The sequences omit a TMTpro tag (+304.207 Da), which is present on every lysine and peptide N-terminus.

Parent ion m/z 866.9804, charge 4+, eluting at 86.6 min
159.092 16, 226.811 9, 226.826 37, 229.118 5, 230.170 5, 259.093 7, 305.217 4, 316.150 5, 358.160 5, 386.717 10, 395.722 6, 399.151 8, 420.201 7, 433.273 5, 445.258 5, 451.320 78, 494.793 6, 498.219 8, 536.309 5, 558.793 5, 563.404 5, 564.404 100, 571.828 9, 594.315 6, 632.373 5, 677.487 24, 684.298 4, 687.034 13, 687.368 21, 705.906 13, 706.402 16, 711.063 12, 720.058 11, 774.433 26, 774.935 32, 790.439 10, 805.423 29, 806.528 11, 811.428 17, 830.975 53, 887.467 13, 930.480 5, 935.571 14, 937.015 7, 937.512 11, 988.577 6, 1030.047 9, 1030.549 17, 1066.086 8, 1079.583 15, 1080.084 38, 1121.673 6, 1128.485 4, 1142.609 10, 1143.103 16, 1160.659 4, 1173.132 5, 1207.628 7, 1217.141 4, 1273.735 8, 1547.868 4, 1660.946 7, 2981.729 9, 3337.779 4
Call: QAGATGVVTALHHIPN(+0.98)GEVWSVEEILK
ID confidence: fairly high
Modified residues: deamidation on N16 | Molecular formula: C144[13C]14H252N36[15N]4O46 | Calculated mass: 3463.8960 Da | Mass error: -1.0 ppm | Share of listed intensity explained: 72% | Precursor neutral mass: 3463.892 Da | Order not fixed by the main ion series: A2-A4, T5-G6, T9-A10, P15-N16, G17-E18, S21-V22
Interpreted peaks:
451.320  y1
564.404  y2
677.487  y3
806.528  y4
935.571  y5
1121.673  y7
433.273  b1
632.373  b4
790.439  b6
988.577  b8
1160.659  b10
1273.735  b11
705.906  b12++
1547.868  b13
774.433  b13++
1660.946  b14
830.975  b14++
937.015  b16++
1030.047  b18++
687.034  b18+++
1079.583  b19++
720.058  b19+++
1207.628  b21-NH3++
229.118  internal EV
259.093  internal EE
316.150  internal SVE
358.160  internal VEE
399.151  internal PN(+0.98)GE
498.219  internal PN(+0.98)GEV
684.298  internal PN(+0.98)GEVW
159.092  immonium W
305.217  intact tag
687.368  b18+++ isotope
706.402  b12++ isotope
774.935  b13++ isotope
937.512  b16++ isotope
1030.549  b18++ isotope
1080.084  b19++ isotope

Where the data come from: The digesting enzyme was trypsin. Mass spectrometer used: Orbitrap Fusion Lumos.